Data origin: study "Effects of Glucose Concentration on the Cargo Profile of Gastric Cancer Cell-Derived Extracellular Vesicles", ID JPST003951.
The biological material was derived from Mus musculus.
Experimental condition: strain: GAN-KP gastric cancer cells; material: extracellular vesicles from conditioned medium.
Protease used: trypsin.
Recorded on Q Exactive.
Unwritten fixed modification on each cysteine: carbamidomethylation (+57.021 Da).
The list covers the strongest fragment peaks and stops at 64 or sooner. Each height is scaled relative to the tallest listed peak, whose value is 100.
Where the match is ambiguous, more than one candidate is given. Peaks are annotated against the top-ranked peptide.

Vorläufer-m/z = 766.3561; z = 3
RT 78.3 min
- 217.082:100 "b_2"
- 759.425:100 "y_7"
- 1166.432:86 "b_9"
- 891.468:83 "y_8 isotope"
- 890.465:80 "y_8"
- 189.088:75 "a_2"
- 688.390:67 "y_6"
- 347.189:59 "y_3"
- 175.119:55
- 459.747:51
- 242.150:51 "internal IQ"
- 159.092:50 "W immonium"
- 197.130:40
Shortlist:
1. SEMEKWMEDIQMAIDLAEK: 90%
Modified residues: none
Precursor error: +1.7 ppm
Intensity explained: 84%
Backbone bonds with an ion: 6 of 18
Observed mass: 2296.046 Da